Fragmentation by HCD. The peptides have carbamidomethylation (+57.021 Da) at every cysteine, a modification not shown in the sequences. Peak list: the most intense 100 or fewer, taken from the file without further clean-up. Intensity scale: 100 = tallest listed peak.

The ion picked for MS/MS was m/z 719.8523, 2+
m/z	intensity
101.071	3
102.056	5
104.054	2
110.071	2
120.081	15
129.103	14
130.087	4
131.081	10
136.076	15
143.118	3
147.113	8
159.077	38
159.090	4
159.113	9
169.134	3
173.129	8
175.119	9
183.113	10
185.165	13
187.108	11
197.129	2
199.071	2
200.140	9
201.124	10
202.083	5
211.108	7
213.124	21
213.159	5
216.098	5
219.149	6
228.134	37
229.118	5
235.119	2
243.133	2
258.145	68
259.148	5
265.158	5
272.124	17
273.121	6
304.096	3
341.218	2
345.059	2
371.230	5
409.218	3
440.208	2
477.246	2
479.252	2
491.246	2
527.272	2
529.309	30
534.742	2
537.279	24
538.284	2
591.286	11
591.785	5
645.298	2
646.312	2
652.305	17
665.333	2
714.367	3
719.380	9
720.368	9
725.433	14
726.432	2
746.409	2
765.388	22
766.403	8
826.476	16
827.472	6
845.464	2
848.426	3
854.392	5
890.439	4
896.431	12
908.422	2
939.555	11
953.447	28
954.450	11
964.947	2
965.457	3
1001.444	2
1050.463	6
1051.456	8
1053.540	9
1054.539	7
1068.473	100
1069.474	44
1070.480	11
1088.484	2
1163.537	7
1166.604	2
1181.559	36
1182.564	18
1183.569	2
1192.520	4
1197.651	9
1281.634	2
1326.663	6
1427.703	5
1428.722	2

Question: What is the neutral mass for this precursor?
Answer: Result 1437.690 Da; calc: (m/z − 1.00728) × 2.

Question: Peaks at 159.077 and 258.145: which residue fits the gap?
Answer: The gap is 99.068, which matches valine (V), residue mass 99.068.

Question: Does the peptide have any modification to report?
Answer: The answer is yes: deamidation on N5.

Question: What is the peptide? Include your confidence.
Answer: {"SAVLN[+0.9840]GMLDQSFR": "99%"}

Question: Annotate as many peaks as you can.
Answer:
Imm-Q: 101.071
Imm-M: 104.054
Imm-F: 120.081
a2+: 131.081
b2+: 159.077
y1+: 175.119
int VL-CO: 185.165
int LN[+0.9840]-CO: 201.124
int VL: 213.159
int QS: 216.098
int LN[+0.9840]: 229.118
b3+: 258.145
b3+ isotope: 259.148
int N[+0.9840]GM: 304.096
b4+: 371.230
y3+: 409.218
y7-NH3++: 440.208
y9++: 534.742
y4+: 537.279
y4+ isotope: 538.284
y10++: 591.286
y10++ isotope: 591.785
y5+: 652.305
y6+: 765.388
y7+: 896.431
y8+: 953.447
y8+ isotope: 954.450
y9-H2O+: 1050.463
y9-NH3+: 1051.456
y9+: 1068.473
y9+ isotope: 1069.474
y9+ 2nd isotope: 1070.480
y10-H2O+: 1163.537
y10+: 1181.559
y10+ isotope: 1182.564
y10+ 2nd isotope: 1183.569